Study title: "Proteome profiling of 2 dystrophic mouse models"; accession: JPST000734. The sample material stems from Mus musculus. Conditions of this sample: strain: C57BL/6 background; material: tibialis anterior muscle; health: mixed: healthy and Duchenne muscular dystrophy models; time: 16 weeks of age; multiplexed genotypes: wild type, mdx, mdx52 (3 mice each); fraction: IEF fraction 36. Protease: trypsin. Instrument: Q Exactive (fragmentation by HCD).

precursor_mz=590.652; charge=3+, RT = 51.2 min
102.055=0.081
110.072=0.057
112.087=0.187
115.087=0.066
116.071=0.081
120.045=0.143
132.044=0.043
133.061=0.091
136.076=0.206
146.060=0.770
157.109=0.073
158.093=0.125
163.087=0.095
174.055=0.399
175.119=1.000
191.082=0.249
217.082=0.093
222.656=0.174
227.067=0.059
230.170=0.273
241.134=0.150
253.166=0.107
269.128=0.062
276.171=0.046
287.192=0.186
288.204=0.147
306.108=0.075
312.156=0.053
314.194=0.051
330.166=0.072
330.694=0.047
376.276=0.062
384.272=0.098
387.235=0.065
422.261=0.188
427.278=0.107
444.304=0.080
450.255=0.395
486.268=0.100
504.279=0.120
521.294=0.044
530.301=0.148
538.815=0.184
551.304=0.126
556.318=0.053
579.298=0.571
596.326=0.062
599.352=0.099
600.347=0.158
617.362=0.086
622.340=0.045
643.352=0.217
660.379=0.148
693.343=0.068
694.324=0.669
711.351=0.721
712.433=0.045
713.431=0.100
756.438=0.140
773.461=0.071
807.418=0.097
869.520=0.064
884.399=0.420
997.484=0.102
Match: (tmt)-GYEDW(kyn)LLSEIRR
Reliability: fairly high
Alternative assignments: n/a
Modified residues: a TMT 6/10/11-plex tag on the N-terminus and oxidation to kynurenine on W5; Molecular formula: C76[13C]4H125N20[15N]O24; Intensity explained: 62%; Cleavages seen: 9 of 11; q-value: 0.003; From protein: Alpha-actinin-3 (Actn3, O88990); Organism: Mus musculus; Residues the ladder does not order: S8-E9, I10-R11
Labelled peaks: 102.055 [Imm-E], 112.087 [Imm-R-NH3], 136.076 [Imm-Y], 157.109 [y1-H2O], 158.093 [y1-NH3], 175.119 [y1], 217.082 [int SE], 222.656 [y3++], 230.170 [intact tag], 287.192 [b1], 306.108 [int DW(kyn)], 312.156 [int LSE-H2O], 314.194 [y2-NH3], 330.166 [int LSE], 330.694 [y5++], 387.235 [y6++], 422.261 [a2], 427.278 [y3-NH3], 444.304 [y3], 450.255 [b2], 486.268 [int SEIR], 504.279 [int W(kyn)LLS], 530.301 [y8-NH3++], 538.815 [y8++], 551.304 [a3], 556.318 [y4-NH3], 579.298 [b3], 596.326 [y9++], 643.352 [y5-NH3], 660.379 [y5], 694.324 [b4], 756.438 [y6-NH3], 773.461 [y6], 869.520 [y7-NH3], 884.399 [b5], 997.484 [b6]